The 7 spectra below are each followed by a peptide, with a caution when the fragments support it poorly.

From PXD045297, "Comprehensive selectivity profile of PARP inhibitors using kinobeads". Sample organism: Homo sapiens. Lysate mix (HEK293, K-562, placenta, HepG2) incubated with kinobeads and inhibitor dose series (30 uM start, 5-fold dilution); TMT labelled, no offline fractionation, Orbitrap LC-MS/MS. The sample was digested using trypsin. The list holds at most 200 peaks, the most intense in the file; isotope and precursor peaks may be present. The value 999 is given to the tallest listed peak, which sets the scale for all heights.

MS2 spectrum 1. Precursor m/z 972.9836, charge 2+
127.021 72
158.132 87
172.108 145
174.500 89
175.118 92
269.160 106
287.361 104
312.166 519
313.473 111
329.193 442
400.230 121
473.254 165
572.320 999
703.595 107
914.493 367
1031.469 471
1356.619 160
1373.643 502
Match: [TMT6plex]-GGEIRGDTGGEDTAAPGR (confidence 0.90)
Calculated monoisotopic mass: 1943.9500 Da | Share of listed intensity explained: 82% | Bonds covered: 6 of 17 | Organism: Homo sapiens | Observed mass: 1943.953 Da | Cleavage: one end was not made by the enzyme
Explained peaks: y1+ at 175.118, y3-NH3+ at 312.166, y3+ at 329.193, y4+ at 400.230, b3+ at 473.254, y6+ at 572.320, b7+ at 914.493, y11+ at 1031.469, b12-NH3+ at 1356.619, b12+ at 1373.643

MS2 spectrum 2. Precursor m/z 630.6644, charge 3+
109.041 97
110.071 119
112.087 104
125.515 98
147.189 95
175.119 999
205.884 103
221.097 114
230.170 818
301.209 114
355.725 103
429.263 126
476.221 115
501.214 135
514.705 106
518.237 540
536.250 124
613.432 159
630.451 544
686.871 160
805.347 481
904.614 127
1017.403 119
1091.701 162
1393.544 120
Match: [TMT6plex]-AQSK[TMT6plex]PDSAEPMDR (confidence 0.90)
Calculated monoisotopic mass: 1888.9719 Da | Share of listed intensity explained: 60% | Bonds covered: 5 of 12 | Organism: Homo sapiens | Observed mass: 1888.971 Da | Cleavage: one end was not made by the enzyme
Explained peaks: immonium R-NH3 at 112.087, y1+ at 175.119, whole tag at 230.170, b1+ at 301.209, b2+ at 429.263, y4-NH3+ at 501.214, y4+ at 518.237, b9++ at 686.871, y7+ at 805.347

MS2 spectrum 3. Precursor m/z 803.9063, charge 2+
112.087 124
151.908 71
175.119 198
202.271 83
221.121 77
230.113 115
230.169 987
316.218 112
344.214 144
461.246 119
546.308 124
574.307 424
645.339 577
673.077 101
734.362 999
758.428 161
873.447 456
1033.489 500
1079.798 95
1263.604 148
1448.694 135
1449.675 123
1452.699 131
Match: [TMT6plex]-NTEAIDC[Carbamidomethyl]ITQGR (confidence 0.99)
Calculated monoisotopic mass: 1605.7984 Da | Share of listed intensity explained: 86% | Bonds covered: 8 of 11 | Organism: Homo sapiens | Observed mass: 1605.798 Da | Cleavage: one end was not made by the enzyme
Explained peaks: immonium R-NH3 at 112.087, y1+ at 175.119, int TQ at 230.113, whole tag at 230.169, a1+ at 316.218, b1+ at 344.214, y4+ at 461.246, a3+ at 546.308, b3+ at 574.307, b4+ at 645.339, y6+ at 734.362, b5+ at 758.428, b6+ at 873.447, b7+ at 1033.489, y11+ at 1263.604

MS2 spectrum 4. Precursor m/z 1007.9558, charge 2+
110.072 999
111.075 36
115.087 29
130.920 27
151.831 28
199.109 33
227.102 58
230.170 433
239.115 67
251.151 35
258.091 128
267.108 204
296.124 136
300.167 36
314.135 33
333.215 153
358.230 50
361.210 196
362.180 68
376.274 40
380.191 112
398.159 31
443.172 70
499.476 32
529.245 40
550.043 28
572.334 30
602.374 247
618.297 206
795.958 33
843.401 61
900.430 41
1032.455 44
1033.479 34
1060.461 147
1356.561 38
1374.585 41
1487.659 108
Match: [TMT6plex]-MPC[Carbamidomethyl]PQGC[Carbamidomethyl]PESLHELM (confidence 0.85)
Calculated monoisotopic mass: 2013.8984 Da | Share of listed intensity explained: 78% | Bonds covered: 6 of 14 | Organism: Homo sapiens | Observed mass: 2013.897 Da | Cleavage: one end was not made by the enzyme
Explained peaks: immonium H at 110.072, immonium H M+1 at 111.075, int PE-CO at 199.109, int PE at 227.102, whole tag at 230.170, int HE-CO at 239.115, int LH at 251.151, int PC[Carbamidomethyl] at 258.091, int HE at 267.108, int PES-H2O at 296.124, int PES at 314.135, a1+ at 333.215, b1+ at 361.210, int LHE at 380.191, int C[Carbamidomethyl]PQG at 443.172, y4+ at 529.245, b3+ at 618.297, b5+ at 843.401, b6+ at 900.430, b7+ at 1060.461, b10-NH3+ at 1356.561

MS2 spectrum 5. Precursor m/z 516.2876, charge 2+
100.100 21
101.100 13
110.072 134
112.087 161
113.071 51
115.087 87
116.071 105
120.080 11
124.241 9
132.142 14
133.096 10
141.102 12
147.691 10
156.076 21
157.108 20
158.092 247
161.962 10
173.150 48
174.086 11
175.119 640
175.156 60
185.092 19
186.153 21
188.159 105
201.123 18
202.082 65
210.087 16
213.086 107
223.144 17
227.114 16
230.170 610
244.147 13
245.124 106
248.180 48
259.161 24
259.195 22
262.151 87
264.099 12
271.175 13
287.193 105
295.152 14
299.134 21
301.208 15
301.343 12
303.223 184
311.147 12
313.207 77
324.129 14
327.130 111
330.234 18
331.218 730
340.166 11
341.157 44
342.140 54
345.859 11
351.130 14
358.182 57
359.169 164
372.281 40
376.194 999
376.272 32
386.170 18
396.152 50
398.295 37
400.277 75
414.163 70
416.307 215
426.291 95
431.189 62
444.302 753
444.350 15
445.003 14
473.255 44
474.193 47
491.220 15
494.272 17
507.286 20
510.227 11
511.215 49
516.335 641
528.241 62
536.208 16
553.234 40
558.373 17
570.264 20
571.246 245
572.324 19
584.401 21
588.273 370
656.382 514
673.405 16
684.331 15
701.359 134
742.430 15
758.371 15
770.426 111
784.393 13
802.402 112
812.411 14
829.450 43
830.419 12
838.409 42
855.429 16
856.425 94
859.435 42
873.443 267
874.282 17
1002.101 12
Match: [TMT6plex]-TIPDNSR (confidence 0.99)
Calculated monoisotopic mass: 1030.5610 Da | Share of listed intensity explained: 67% | Bonds covered: 6 of 6 | Observed mass: 1030.561 Da | Cleavage: one end was not made by the enzyme
Explained peaks: immonium R-NH3 at 112.087, y1-H2O+ at 157.108, y1-NH3+ at 158.092, int NS-CO at 174.086, y1+ at 175.119, int PD-CO at 185.092, int NS at 202.082, int PD at 213.086, whole tag at 230.170, y2-NH3+ at 245.124, y2+ at 262.151, a1+ at 303.223, int PDN at 327.130, b1+ at 331.218, y3-H2O+ at 358.182, y3-NH3+ at 359.169, y3+ at 376.194, int PDNS at 414.163, a2+ at 416.307, b2-H2O+ at 426.291, b2+ at 444.302, y4-NH3+ at 474.193, y4+ at 491.220, precursor-H2O++ at 507.286, y5-H2O+ at 570.264, y5-NH3+ at 571.246, y5+ at 588.273, b4+ at 656.382, y6-NH3+ at 684.331, y6+ at 701.359, a5+ at 742.430, b5+ at 770.426

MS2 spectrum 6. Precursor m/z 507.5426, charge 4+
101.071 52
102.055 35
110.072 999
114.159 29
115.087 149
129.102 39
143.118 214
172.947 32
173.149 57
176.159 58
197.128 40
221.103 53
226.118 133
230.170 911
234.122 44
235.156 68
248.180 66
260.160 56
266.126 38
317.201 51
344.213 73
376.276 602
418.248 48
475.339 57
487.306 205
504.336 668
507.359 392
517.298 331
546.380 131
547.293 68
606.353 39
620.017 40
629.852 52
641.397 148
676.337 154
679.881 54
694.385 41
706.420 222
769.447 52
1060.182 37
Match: [TMT6plex]-STEEK[TMT6plex]PQQHQK[TMT6plex] (confidence 0.99)
Calculated monoisotopic mass: 2026.1416 Da | Share of listed intensity explained: 70% | Bonds covered: 9 of 10 | Organism: Homo sapiens | Observed mass: 2026.141 Da | Cleavage: one end was not made by the enzyme
Explained peaks: immonium Q at 101.071, immonium E at 102.055, immonium H at 110.072, int PQ at 226.118, whole tag at 230.170, int QH at 266.126, b1+ at 317.201, y1+ at 376.276, b2+ at 418.248, y2-NH3+ at 487.306, y2+ at 504.336, b5++ at 517.298, b3+ at 547.293, b7++ at 629.852, y3+ at 641.397, b4+ at 676.337, y4+ at 769.447

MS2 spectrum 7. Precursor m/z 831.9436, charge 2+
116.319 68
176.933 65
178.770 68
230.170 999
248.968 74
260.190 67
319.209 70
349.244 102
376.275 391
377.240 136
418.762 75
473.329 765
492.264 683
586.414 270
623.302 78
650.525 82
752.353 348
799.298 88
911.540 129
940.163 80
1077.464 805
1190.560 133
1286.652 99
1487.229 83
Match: [TMT6plex]-FDMELD[Dehydrated]DLPK[TMT6plex] (confidence 0.45); or [TMT6plex]-FDMELDD[Dehydrated]LPK[TMT6plex] (confidence 0.45)
Organism: Homo sapiens | Observed mass: 1661.873 Da
Explained peaks for the leading candidate: whole tag at 230.170, a1+ at 349.244, y1+ at 376.275, b1+ at 377.240, y2+ at 473.329, b2+ at 492.264, y3+ at 586.414, b3+ at 623.302, b4+ at 752.353, y6+ at 911.540, b7+ at 1077.464, b8+ at 1190.560, y9+ at 1286.652